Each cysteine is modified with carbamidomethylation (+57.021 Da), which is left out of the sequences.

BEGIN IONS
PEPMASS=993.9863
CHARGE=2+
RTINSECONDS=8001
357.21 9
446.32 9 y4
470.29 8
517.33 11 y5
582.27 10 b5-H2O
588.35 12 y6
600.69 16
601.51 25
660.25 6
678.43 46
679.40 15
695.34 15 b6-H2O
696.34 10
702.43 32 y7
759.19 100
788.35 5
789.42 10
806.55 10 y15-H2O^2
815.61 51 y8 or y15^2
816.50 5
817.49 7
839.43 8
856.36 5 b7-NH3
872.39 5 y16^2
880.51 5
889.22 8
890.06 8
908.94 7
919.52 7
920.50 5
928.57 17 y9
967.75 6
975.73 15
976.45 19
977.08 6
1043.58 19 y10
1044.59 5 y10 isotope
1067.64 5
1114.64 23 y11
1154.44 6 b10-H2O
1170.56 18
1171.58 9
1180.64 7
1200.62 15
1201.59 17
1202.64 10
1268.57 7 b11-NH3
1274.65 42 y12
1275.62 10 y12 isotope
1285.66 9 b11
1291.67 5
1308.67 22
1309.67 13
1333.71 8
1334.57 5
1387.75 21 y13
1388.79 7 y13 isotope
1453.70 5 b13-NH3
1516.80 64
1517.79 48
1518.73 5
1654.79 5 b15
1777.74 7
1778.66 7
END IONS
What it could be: {"ENNNQLCADLLNAALTGR": "99%"}
Mods: only the fixed ones | Precursor mass error: -0.4 ppm | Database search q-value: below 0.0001 | Measured neutral mass: 1985.958 Da | Order not fixed by the main ion series: E1-N2, N3-Q5, T16-R18

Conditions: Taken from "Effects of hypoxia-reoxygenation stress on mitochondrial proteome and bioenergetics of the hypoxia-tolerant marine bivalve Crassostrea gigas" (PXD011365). The sample was prepared from Magallana gigas. The protein sample was treated with trypsin for digestion. Dissociation method: CID. Fragment tolerance: 0.5 m/z.